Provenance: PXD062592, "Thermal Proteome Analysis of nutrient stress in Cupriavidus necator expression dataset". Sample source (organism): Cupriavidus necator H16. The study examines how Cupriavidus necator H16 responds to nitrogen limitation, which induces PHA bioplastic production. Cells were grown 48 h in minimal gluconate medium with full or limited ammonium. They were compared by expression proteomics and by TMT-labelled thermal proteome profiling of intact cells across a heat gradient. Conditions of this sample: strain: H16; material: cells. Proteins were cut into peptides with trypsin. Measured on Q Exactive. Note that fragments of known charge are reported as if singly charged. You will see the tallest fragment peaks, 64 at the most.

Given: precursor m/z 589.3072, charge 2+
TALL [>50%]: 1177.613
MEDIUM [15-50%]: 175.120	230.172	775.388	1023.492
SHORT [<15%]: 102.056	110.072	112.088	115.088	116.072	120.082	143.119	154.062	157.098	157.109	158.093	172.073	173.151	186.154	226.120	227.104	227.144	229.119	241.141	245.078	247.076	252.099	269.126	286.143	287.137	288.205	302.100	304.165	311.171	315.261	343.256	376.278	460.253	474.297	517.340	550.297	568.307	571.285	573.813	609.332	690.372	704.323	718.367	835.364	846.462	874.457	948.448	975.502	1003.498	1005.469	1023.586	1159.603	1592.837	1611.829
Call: [+229.1629]-LMDEGVER
Est. probability: 0.99
Other contenders: none close
Elemental formula: C46[13C]4H85N12[15N]O17S; Protein match: Succinate dehydrogenase flavoprotein subunit (sdhA, Q0K8F9); Precursor neutral mass: 1176.600 Da; Residues the ladder does not order: D3-E4
What each peak is: Imm-E = 102.06, Imm-R-NH3 = 112.09, y1-H2O = 157.11, y1-NH3 = 158.09, y1 = 175.12, whole tag = 230.17, y5-H2O++ = 286.14, y2-NH3 = 287.14, int(DEG) = 302.10, y2 = 304.17, a1 = 315.26, b1 = 343.26, y4 = 460.25, b2 = 474.30, y5-H2O = 571.29, a4 = 690.37, y6 = 704.32, b4 = 718.37, b5 = 775.39, y7 = 835.36, a6 = 846.46, b6 = 874.46, a7 = 975.50, b7 = 1003.50, precursor = 1177.61